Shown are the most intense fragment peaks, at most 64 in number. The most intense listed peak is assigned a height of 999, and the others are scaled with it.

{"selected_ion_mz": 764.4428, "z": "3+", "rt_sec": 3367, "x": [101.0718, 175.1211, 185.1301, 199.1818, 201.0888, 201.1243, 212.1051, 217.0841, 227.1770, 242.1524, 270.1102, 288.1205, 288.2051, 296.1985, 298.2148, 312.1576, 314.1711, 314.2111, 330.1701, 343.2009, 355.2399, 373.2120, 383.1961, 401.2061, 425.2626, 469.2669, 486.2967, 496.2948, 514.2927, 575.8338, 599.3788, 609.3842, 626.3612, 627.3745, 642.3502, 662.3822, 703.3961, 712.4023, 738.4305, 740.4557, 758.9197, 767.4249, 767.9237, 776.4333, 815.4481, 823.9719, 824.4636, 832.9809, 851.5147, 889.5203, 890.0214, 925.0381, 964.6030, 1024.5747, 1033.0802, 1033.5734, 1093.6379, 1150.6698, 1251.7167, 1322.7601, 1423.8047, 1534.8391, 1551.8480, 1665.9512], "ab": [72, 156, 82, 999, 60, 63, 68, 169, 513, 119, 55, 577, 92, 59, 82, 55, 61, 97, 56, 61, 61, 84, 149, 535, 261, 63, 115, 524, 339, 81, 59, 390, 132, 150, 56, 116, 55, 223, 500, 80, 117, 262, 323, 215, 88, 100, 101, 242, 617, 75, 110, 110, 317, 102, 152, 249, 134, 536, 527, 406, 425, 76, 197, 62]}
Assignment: LLSEALLQTATGEILEIAHLR, probability 99%
Theoretical neutral mass: 2290.2896 Da
Precursor mass error: +7.4 ppm
Explained intensity: 93%
Cleavages seen: 19 of 20
From protein: Octaprenyl-diphosphate synthase (C3Y92_04065, A0A4P6HYN6)
Residues: 132-152
Precursor neutral mass: 2290.307 Da
What each peak is: Q immonium at 101.07 | y(1) at 175.12 | AL internal at 185.13 | a(2) at 199.18 | EA internal at 201.09 | LS internal at 201.12 | SE internal at 217.08 | b(2) at 227.18 | LQ internal at 242.15 | SEA-H2O internal at 270.11 | SEA internal at 288.12 | y(2) at 288.21 | b(3)-H2O at 296.20 | ALL internal at 298.21 | LSE-H2O internal at 312.16 | EAL internal at 314.17 | b(3) at 314.21 | LSE internal at 330.17 | LQT internal at 343.20 | LSEA internal at 401.21 | y(3) at 425.26 | a(5) at 486.30 | y(4) at 496.29 | b(5) at 514.29 | y(10)(2+) at 575.83 | a(6) at 599.38 | y(5) at 609.38 | y(11)(2+) at 626.36 | b(6) at 627.37 | y(13)-H2O(2+) at 703.40 | y(13)(2+) at 712.40 | y(6) at 738.43 | b(7) at 740.46 | y(14)-H2O(2+) at 767.42 | y(14)-NH3(2+) at 767.92 | y(14)(2+) at 776.43 | y(15)-H2O(2+) at 823.97 | y(15)-NH3(2+) at 824.46 | y(15)(2+) at 832.98 | y(7) at 851.51 | y(16)(2+) at 889.52 | y(16)(2+) isotope at 890.02 | y(17)(2+) at 925.04 | y(8) at 964.60 | y(19)-NH3(2+) at 1024.57 | y(19)(2+) at 1033.08 | y(19)(2+) isotope at 1033.57 | y(9) at 1093.64 | y(10) at 1150.67 | y(11) at 1251.72 | y(12) at 1322.76 | y(13) at 1423.80 | y(14)-NH3 at 1534.84 | y(14) at 1551.85

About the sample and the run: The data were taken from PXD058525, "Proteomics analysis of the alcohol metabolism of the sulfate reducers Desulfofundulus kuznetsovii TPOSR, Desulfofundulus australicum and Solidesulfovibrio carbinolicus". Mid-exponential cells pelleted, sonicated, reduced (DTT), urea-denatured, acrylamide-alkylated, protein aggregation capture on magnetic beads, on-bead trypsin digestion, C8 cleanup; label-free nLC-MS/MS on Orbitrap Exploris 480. Sample conditions: material: cells; genotype: wild type; treatment: electron donor: methanol; dose: 20 mM; medium: sulfate basal medium with cobalt and vitamin B12; time: mid-exponential phase. The enzyme used for digestion was trypsin. MS/MS on Orbitrap Exploris 480, fragmentation by HCD.